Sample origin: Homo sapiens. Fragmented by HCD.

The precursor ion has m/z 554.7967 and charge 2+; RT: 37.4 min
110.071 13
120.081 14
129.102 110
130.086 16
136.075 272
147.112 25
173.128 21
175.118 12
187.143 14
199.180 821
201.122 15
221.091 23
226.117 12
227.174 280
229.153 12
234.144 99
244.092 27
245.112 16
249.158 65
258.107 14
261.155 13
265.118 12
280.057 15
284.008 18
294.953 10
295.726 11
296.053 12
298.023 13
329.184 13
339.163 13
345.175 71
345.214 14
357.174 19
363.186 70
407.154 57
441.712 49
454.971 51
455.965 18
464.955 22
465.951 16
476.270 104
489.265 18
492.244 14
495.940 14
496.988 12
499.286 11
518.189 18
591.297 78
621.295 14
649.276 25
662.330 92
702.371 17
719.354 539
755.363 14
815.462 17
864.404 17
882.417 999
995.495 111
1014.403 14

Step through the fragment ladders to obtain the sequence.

From precursor m/z 554.7967 and charge 2+, the neutral mass comes to 1107.579 Da.

Series: y; read from: C-terminus; start: water plus a proton (19.018):
y1 147.112: +128.094 = K
y2 234.144: +87.032 = S
y3 363.186: +129.042 = E
y4 476.270: +113.084 = L/I
y5 591.297: +115.027 = D
y6 662.330: +71.033 = A
y7 719.354: +57.024 = G
y8 882.417: +163.063 = Y
y9 995.495: +113.078 = L/I
Last y ion to MH+: 113.09 = L/I

The matched sequence, LLYGADIESK, has a theoretical mass of 1107.581 Da. The masses do not tell L from I, so that choice is not read from the ladders.

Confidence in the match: very high, 99%
Fragment ions: 129.102 (y1-H2O), 130.086 (y1-NH3), 136.075 (imm Y), 147.112 (y1), 199.180 (a2), 221.091 (internal YG), 227.174 (b2), 234.144 (y2), 244.092 (internal GAD), 345.175 (y3-H2O), 357.174 (internal GADI), 363.186 (y3), 407.154 (internal YGAD), 441.712 (y8²⁺), 476.270 (y4), 591.297 (y5), 662.330 (y6), 719.354 (y7), 864.404 (y8-H2O), 882.417 (y8), 995.495 (y9)